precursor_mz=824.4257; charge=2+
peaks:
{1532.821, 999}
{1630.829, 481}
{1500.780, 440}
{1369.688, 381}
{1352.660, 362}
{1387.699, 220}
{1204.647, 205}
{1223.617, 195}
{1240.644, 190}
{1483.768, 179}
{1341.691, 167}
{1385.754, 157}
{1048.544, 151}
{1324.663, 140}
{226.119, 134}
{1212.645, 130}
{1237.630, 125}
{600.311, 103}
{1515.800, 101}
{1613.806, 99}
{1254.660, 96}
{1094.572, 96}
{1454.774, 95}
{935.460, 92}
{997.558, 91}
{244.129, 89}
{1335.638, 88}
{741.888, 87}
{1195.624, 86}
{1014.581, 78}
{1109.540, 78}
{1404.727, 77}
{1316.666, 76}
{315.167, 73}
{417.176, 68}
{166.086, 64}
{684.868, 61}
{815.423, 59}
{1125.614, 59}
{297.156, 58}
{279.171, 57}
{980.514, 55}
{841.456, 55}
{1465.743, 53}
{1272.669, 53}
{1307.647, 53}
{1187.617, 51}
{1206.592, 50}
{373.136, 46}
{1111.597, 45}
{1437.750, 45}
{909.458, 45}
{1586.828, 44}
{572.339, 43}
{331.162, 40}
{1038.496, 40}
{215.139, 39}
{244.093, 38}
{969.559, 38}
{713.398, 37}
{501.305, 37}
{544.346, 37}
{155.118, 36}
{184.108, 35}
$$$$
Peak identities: 1532.82 [y12], 1369.69 [b11], 1352.66 [b11-NH3], 1387.70 [y11-NH3], 1204.65 [y9], 1223.62 [b10-NH3], 1240.64 [b10], 1341.69 [a11], 1048.54 [y8], 226.12 [b2-H2O], 1212.65 [a10], 600.31 [b5], 1515.80 [y12-NH3], 1094.57 [b9-NH3], 935.46 [y7], 997.56 [b8], 244.13 [b2], 741.89 [b12++], 1404.73 [y11], 1316.67 [y10-NH3], 315.17 [b3], 166.09 [y1], 815.42 [prec-H2O++], 297.16 [b3-H2O], 279.17 [y2], 841.46 [b7], 1465.74 [b12-NH3], 1187.62 [y9-NH3], 373.14 [internal NEE], 1111.60 [b9], 244.09 [internal NE], 969.56 [a8], 713.40 [b6]
Assignment: DKAERIQRNEEIF
How sure: 0.99
Modified residues: none; Chemical formula: C70H114N22O24; Precursor error: -0.5 ppm; Share of listed intensity explained: 61%; Backbone bonds with an ion: 12 of 12; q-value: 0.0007; Protein: Large ribosomal subunit protein bL28m (mrpl-28, O76606); Location: 23-35; Neutral mass: 1646.837 Da; Order taken from the database: none

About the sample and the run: Source organism: Caenorhabditis elegans. Experimental condition: strain: syp-4::ha(ie29); gfp::cosa-1(meIs8); genotype: HA-tagged SYP-4, GFP-tagged COSA-1; material: meiotic nuclei from germline; time: young adult (48 hours after L1); medium: peptone-enriched nematode growth medium with E. coli OP50; treatment: bait: anti-HA antibody (SYP-4::HA); extract: anti-HA immunoprecipitation, in-gel digestion. Digestion protease: chymotrypsin.